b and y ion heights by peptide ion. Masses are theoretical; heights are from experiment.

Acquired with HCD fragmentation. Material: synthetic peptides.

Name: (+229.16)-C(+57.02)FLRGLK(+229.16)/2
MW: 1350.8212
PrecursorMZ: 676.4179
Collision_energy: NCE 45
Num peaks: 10
376.276 53 y1
390.201 100 b1
481.821 4 y6^2+
489.360 12 y2
537.269 79 b2
546.381 51 y3
650.353 41 b3
806.454 21 b4
863.476 9 b5
976.560 8 b6

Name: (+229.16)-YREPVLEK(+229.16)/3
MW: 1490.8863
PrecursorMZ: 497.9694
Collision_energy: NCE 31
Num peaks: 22
275.171 29 b2^2+
309.705 9 y3^2+
339.692 100 b3^2+
376.276 44 y1
388.219 7 b4^2+
393.234 3 b1
407.765 6 y5^2+
437.753 23 b5^2+
472.287 1 y6^2+
494.295 13 b6^2+
505.318 46 y2
549.335 2 b2
550.337 3 y7^2+
558.816 13 b7^2+
618.402 53 y3
678.377 2 b3
717.471 5 y4
814.524 31 y5
874.498 3 b5
943.566 3 y6
987.582 2 b6
1116.625 2 b7

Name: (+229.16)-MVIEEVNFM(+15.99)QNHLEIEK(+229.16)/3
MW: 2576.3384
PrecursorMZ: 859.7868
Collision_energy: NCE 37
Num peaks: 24
361.211 41 b1
376.276 87 y1
460.279 47 b2
499.298 14 y6^2+
505.318 57 y2
556.319 4 y7^2+
573.363 33 b3
618.402 59 y3
620.348 2 y8^2+
693.866 3 y9^2+
702.406 43 b4
747.445 100 y4
767.400 2 y10^2+
831.448 96 b5
873.956 2 y12^2+
930.517 51 b6
980.479 2 b14^2+
997.588 19 y6
1044.560 51 b7
1111.631 10 y7
1191.628 23 b8
1239.689 5 y8
1338.663 2 b9
1386.725 3 y9

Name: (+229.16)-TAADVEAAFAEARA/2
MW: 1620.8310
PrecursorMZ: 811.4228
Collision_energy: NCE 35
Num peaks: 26
246.156 21 y2
317.193 87 y3
331.218 50 b1
368.193 1 y7^2+
402.255 38 b2
446.236 6 y4
473.292 23 b3
517.273 8 y5
588.319 100 b4
664.341 9 y6
687.387 26 b5
735.378 10 y7
766.899 11 b13^2+
806.416 30 y8
816.430 40 b6
887.467 24 b7
935.458 13 y9
958.504 37 b8
1034.526 47 y10
1105.573 8 b9
1149.553 14 y11
1176.610 7 b10
1220.591 17 y12
1291.628 18 y13
1305.652 8 b11
1376.690 3 b12

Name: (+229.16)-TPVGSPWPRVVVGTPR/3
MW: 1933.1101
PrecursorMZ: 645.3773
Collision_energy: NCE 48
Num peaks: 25
175.119 57 y1
272.172 38 y2
331.218 100 b1
373.219 3 y3
428.271 2 b2
430.241 12 y4
490.804 6 y9^2+
527.339 15 b3
529.309 13 y5
584.361 41 b4
604.343 5 b9^2+
628.378 13 y6
632.370 3 y11^2+
653.877 4 b10^2+
671.393 37 b5
703.411 2 b11^2+
704.396 3 y13^2+
727.446 13 y7
753.931 2 y14^2+
768.445 1 b6
781.456 3 b13^2+
802.457 5 y15^2+
880.506 2 b15^2+
954.525 5 b7
1306.747 2 b10

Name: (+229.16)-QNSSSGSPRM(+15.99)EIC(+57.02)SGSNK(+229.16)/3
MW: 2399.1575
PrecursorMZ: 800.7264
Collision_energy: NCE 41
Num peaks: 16
358.229 89 b1
376.276 68 y1
472.272 45 b2
490.319 39 y2
559.304 39 b3
565.791 32 b9^2+
577.351 24 y3
634.372 47 y4
646.336 32 b4
721.404 76 y5
733.368 29 b5
790.389 42 b6
877.421 100 b7
881.435 76 y6
994.519 26 y7
1123.562 11 y8